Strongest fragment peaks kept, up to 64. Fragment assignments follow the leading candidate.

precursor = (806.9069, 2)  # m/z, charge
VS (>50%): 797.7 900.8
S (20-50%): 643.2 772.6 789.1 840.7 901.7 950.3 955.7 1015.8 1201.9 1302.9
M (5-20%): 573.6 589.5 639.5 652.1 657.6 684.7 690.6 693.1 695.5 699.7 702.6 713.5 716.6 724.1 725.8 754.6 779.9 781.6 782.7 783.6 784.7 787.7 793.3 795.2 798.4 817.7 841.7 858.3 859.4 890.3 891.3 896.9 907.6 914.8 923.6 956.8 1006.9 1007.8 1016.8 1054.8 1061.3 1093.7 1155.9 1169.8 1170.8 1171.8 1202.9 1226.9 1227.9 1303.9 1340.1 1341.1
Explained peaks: 589.5 (y5) | 652.1 (y11 2+) | 690.6 (y6) | 695.5 (b5-H2O) | 713.5 (b5) | 725.8 (y12 2+) | 797.7 (precursor-H2O 2+) | 900.8 (y8) | 901.7 (y8 isotope) | 923.6 (b7) | 1015.8 (y9) | 1016.8 (y9 isotope) | 1201.9 (y10) | 1202.9 (y10 isotope) | 1302.9 (y11) | 1303.9 (y11 isotope)
Match: YFTWDPITFPTPK
Assignment confidence: 99%
Modifications: none; Molecular formula: C81H109N15O20; Error: +1.2 ppm; Explained intensity: 38%; Precursor neutral mass: 1611.799 Da

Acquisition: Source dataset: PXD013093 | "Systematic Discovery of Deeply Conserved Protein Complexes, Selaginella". The material is from Selaginella moellendorffii. Conditions of this sample: run type: fraction series; material: green tissue; extract: native protein extract, size exclusion chromatography; fraction: SEC fraction 12. Proteolysis: trypsin. The mass spectrometer used for acquisition was Orbitrap Fusion Lumos. Fragment tolerance: 0.5 m/z.